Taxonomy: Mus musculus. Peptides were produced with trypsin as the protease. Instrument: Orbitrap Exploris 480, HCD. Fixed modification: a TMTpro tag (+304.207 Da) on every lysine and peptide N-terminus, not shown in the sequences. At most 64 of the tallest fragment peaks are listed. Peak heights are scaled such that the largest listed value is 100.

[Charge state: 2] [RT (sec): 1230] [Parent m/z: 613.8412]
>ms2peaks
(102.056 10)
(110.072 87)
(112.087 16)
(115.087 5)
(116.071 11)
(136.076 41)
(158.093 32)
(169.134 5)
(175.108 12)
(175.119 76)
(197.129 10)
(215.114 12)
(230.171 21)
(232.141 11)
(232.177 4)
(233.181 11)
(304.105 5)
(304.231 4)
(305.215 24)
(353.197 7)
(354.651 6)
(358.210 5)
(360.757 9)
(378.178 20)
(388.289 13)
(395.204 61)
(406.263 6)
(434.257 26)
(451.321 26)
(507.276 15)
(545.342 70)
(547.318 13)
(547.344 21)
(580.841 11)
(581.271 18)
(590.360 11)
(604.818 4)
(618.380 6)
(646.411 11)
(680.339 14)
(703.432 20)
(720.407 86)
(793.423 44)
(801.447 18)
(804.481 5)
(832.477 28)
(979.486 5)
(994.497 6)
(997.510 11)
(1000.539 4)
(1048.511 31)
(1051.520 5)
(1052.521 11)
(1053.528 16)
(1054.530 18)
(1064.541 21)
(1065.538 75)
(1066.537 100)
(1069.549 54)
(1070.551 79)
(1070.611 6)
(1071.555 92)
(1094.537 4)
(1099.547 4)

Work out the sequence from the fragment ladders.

The precursor at m/z 613.8412, charge 2+, has a neutral mass of 1225.668 Da.

y ions read from the C-terminal end; the starting point is water plus a proton (19.018):
y1 175.119: +156.101 = R
y2 232.141: +57.022 = G
y3 395.204: +163.063 = Y
y? 581.271: +186.067 = a gap consistent with W, or A + D, or E + G
y? 680.339: +99.068 = V
y? 793.423: +113.084 = L/I
Spacing between the final y ion and MH+: 433.25 = E with the terminal +304.21

b series from the N-terminal end, starting value H+ (1.007):
b1 434.257: +433.250 = E with the terminal +304.21
b2 547.344: +113.087 = L/I
b3 646.411: +99.067 = V
b4 703.432: +57.021 = G
b5 832.477: +129.045 = E
The whole peptide (MH+ - H2O) lies 376.19 above the last b ion, matching a gap (residues unknown)

The matched peptide is ELVGEYGR, calculated mass 1225.663 Da. The steps do not tell L from I, so the letters chosen there are not shown by the ladders.

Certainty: very high
Peak annotations:
mz,ion
102.056,imm(E)
112.087,imm(R-NH3)
136.076,imm(Y)
158.093,y1-NH3
175.119,y1
215.114,y2-NH3
232.141,y2
305.215,intact tag
378.178,y3-NH3
395.204,y3
406.263,a1
434.257,b1
547.344,b2
581.271,y5
646.411,b3
680.339,y6
703.432,b4
793.423,y7
804.481,a5
832.477,b5